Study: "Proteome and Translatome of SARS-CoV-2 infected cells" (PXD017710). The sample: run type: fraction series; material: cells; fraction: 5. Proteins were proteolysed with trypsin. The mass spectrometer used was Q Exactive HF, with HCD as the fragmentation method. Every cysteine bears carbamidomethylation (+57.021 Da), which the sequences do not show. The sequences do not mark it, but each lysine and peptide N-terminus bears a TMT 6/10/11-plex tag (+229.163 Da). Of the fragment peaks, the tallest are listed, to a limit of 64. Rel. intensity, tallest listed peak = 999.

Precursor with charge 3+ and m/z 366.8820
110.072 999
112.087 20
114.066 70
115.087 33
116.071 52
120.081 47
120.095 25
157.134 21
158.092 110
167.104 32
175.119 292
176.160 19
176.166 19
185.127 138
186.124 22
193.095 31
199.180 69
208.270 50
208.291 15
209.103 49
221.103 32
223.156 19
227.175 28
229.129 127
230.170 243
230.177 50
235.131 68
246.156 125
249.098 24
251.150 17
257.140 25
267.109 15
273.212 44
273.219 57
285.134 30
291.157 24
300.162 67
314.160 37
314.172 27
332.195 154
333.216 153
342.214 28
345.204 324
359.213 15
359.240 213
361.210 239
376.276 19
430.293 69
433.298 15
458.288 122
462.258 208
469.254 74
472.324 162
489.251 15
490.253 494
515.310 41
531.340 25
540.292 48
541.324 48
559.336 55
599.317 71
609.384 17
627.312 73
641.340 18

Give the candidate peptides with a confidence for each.
  MQ(+0.98)HLIAR (confidence 0.99)

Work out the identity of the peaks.
110.072 [immonium H], 112.087 [immonium R-NH3], 157.134 [internal-IA-CO], 158.092 [y(1)-NH3], 175.119 [y(1)], 185.127 [internal-IA], 199.180 [internal-LI-CO], 223.156 [internal-HL-CO], 227.175 [internal-LI], 229.129 [y(2)-NH3], 230.170 [intact tag], 246.156 [y(2)], 251.150 [internal-HL], 267.109 [internal-Q(+0.98)H], 314.160 [b(3)(2+)], 333.216 [a(1)], 342.214 [y(3)-NH3], 359.240 [y(3)], 361.210 [b(1)], 462.258 [a(2)], 472.324 [y(4)], 490.253 [b(2)], 599.317 [a(3)], 609.384 [y(5)], 627.312 [b(3)]

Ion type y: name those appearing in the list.
y1, y2, y3, y4 and y5.